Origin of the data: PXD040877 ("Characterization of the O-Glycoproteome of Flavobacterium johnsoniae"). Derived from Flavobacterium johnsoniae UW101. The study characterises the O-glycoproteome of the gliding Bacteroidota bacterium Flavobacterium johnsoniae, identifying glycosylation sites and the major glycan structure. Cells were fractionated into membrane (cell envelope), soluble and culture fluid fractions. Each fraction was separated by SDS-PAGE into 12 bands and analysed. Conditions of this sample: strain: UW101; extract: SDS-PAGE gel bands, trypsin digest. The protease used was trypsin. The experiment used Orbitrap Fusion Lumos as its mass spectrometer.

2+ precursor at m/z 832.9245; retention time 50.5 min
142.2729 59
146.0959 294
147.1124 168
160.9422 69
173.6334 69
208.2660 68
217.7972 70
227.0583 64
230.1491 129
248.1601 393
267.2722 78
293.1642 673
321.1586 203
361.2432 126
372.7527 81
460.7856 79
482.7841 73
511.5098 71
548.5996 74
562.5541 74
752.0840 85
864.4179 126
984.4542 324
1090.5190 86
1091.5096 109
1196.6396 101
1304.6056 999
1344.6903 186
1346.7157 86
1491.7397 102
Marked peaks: 147.11 is y1, 248.16 is y2, 361.24 is y3, 1344.69 is y11, 321.16 is b2, 864.42 is b6, 1090.52 is b8, 1304.61 is b10, 230.15 is y2-H2O, 146.10 is a1, 293.16 is a2
Candidate peptides: {"(+26)-FFC(cam)NLRPEVDITK": "highly likely, 85%"}
PTMs: an acetaldehyde adduct on the N-terminus and carbamidomethylation on C3; Calculated mass: 1663.8392 Da; Error: -2.9 ppm; Protein match: TonB-dependent receptor (Fjoh_1260, A5FKG9)